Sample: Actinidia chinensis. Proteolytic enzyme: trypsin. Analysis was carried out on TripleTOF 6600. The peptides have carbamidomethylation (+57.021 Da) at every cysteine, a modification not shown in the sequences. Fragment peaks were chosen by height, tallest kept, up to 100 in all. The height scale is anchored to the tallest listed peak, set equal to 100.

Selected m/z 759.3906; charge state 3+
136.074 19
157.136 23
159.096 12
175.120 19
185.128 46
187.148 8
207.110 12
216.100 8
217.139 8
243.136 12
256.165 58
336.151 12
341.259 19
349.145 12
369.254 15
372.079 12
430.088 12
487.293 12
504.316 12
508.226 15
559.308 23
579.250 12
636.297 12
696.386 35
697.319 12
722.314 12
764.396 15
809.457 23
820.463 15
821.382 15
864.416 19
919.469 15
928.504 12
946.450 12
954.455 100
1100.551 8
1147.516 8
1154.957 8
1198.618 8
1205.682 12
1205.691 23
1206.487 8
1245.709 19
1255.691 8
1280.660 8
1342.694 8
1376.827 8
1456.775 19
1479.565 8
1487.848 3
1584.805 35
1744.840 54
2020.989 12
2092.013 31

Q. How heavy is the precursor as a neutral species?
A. 2275.150 Da, the result of (m/z minus 1.00728) times 3.

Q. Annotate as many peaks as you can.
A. y1 (175.12), y6 (696.39), y7 (809.46), y11 (1255.69), y12 (1342.69), y13 (1456.78), y14²⁺ (764.40), y15 (1584.81), y16 (1744.84), y17²⁺ (954.46), y18 (2020.99), y19 (2092.01), b2 (185.13), b3 (256.17), b4 (369.25), y4-NH3²⁺ (243.14), y16-NH3²⁺ (864.42), a2 (157.14), immonium Y (136.07)

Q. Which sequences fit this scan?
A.
  LAALYCGANSGFELIHGLVDR, probability 99%